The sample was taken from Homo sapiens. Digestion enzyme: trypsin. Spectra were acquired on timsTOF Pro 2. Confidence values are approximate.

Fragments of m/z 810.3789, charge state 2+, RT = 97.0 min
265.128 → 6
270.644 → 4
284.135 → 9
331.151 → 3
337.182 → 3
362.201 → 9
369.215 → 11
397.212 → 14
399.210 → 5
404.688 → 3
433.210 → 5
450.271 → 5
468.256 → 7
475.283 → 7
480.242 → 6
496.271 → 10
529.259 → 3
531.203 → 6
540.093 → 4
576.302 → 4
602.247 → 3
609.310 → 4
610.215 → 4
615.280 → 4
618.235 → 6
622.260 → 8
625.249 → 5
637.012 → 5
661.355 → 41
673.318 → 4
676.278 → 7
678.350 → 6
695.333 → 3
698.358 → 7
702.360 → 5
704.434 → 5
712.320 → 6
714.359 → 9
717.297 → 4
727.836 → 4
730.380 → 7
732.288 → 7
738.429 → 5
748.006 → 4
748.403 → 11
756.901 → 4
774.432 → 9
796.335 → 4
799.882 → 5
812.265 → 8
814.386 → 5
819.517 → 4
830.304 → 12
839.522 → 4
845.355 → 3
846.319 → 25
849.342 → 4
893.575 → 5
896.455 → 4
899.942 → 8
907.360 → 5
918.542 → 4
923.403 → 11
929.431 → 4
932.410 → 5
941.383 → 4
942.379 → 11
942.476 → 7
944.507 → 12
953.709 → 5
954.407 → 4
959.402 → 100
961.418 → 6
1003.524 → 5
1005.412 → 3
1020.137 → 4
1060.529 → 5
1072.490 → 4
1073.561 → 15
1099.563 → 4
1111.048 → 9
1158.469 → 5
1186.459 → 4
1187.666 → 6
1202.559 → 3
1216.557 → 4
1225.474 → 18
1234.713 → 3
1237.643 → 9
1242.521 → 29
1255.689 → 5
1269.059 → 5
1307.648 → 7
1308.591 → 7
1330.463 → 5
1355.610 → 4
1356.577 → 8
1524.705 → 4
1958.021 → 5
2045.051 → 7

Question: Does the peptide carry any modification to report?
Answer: No, none to report.

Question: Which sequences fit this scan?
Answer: EGDQTSNNIPADIVF - 0.99

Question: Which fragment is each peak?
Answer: 531.20 = b5 | 618.24 = b6 | 661.36 = y6 | 774.43 = y7 | 846.32 = b8 | 941.38 = b9-H2O | 942.38 = b9-NH3 | 959.40 = b9 | 1242.52 = b12 | 1355.61 = b13

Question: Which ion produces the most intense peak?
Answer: The ion observed at m/z 959.402 is b9. It represents the first 9 residues (EGDQTSNNI), charge 1+.

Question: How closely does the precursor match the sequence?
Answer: The computed m/z is 810.3810; the error is therefore -2.6 ppm.

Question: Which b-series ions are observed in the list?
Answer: b5, b6, b8, b9, b12 and b13.

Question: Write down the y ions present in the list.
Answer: y6 and y7.